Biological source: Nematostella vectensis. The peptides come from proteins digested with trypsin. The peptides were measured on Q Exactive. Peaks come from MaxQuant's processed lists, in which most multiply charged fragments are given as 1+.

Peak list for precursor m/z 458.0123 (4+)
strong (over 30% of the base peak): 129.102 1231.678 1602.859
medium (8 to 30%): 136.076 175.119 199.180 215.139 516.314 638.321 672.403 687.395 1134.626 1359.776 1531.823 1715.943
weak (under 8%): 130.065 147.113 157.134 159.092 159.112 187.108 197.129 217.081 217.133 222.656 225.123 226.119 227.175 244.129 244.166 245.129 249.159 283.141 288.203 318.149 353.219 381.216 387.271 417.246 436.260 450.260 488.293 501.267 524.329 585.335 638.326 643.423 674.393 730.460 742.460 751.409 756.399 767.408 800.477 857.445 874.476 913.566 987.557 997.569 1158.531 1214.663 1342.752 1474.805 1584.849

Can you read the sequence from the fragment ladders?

A neutral mass of 1828.020 Da follows from the precursor at m/z 458.0123 with charge 4+.

y ladder as read from the C-terminus, with water plus a proton (19.018) as the base:
y1 175.119: +156.101 = R
y? 874.476: +699.357 = an unresolved gap
y? 987.557: +113.081 = L/I
y? 1134.626: +147.069 = F
y? 1231.678: +97.052 = P
y? 1359.776: +128.098 = K
y? 1474.805: +115.029 = D
y? 1531.823: +57.018 = G
y? 1602.859: +71.036 = A
y? 1715.943: +113.084 = L/I
Between the last y ion and the whole peptide (MH+): 113.08 = L/I

Sequence with mass gaps: LLAGDKPFL{699.357}R. L = Leu or Ile.

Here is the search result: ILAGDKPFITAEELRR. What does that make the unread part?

TAEELR accounts for the 699.357 gap (calc. 699.355).
The peptide's calculated mass is 1828.021 Da.

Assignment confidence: 99%
Peak annotations:
175.119  y1
197.129  int IT-18
199.180  a2
215.139  int IT
217.133  int PF-28
222.656  y3^2
227.175  b2
244.129  int DK
245.129  int PF
756.399  y6-17
857.445  y7-17
874.476  y7
987.557  y8
1134.626  y9
1214.663  y10-17
1231.678  y10
1342.752  y11-17
1359.776  y11
1474.805  y12
1531.823  y13
1584.849  y14-18
1602.859  y14
1715.943  y15